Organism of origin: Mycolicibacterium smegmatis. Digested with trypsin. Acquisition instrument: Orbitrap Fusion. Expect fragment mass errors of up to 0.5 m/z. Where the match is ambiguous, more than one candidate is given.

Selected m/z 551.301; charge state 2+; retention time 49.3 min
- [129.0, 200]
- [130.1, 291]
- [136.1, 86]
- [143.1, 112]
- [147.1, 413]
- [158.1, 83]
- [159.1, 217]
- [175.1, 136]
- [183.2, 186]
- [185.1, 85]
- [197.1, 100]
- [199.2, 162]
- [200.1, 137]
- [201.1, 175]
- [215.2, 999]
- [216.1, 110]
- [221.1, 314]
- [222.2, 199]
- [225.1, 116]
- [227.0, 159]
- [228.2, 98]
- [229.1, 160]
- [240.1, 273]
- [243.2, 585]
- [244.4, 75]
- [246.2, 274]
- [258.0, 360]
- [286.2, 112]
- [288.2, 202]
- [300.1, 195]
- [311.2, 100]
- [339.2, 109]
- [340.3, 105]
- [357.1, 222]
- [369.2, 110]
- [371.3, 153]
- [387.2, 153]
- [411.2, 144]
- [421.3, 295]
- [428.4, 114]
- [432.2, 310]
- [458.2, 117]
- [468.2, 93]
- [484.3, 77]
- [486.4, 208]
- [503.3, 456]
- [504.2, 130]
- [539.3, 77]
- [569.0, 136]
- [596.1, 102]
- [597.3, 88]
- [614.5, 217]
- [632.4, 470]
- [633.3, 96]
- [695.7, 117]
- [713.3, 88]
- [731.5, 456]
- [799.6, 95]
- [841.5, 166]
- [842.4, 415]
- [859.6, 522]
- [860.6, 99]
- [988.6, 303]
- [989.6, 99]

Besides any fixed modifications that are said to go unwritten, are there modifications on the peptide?
No.

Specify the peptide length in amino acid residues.
Number of residues: 9.

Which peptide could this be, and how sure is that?
1) IEQVEAWVK (confident, 99%)

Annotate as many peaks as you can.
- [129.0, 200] y1-H2O
- [130.1, 291] y1-NH3
- [136.1, 86] ?
- [143.1, 112] ?
- [147.1, 413] y1
- [158.1, 83] ?
- [159.1, 217] immonium W
- [175.1, 136] ?
- [183.2, 186] ?
- [185.1, 85] ?
- [197.1, 100] ?
- [199.2, 162] ?
- [200.1, 137] ?
- [201.1, 175] ?
- [215.2, 999] a2
- [216.1, 110] ?
- [221.1, 314] ?
- [222.2, 199] ?
- [225.1, 116] b2-H2O
- [227.0, 159] ?
- [228.2, 98] ?
- [229.1, 160] ?
- [240.1, 273] ?
- [243.2, 585] b2
- [244.4, 75] ?
- [246.2, 274] y2
- [258.0, 360] ?
- [286.2, 112] ?
- [288.2, 202] ?
- [300.1, 195] ?
- [311.2, 100] ?
- [339.2, 109] ?
- [340.3, 105] ?
- [357.1, 222] ?
- [369.2, 110] ?
- [371.3, 153] b3
- [387.2, 153] ?
- [411.2, 144] ?
- [421.3, 295] ?
- [428.4, 114] ?
- [432.2, 310] y3
- [458.2, 117] ?
- [468.2, 93] ?
- [484.3, 77] ?
- [486.4, 208] ?
- [503.3, 456] y4
- [504.2, 130] y4 iso1
- [539.3, 77] ?
- [569.0, 136] ?
- [596.1, 102] ?
- [597.3, 88] ?
- [614.5, 217] ?
- [632.4, 470] y5
- [633.3, 96] y5 iso1
- [695.7, 117] ?
- [713.3, 88] ?
- [731.5, 456] y6
- [799.6, 95] ?
- [841.5, 166] y7-H2O
- [842.4, 415] y7-NH3
- [859.6, 522] y7
- [860.6, 99] y7 iso1
- [988.6, 303] y8
- [989.6, 99] y8 iso1

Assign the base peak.
At m/z 215.2: a2, corresponding to the first 2 residues (IE), charge 1+, minus CO.

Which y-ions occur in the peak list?
y1, y2, y3, y4, y5, y6, y7 and y8.

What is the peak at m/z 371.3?
The ion at m/z 371.3 is b3, corresponding to the first 3 residues (IEQ), charge 1+.

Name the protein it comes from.
4-hydroxy-tetrahydrodipicolinate reductase (dapB, A0QVR3), residues 84 to 92.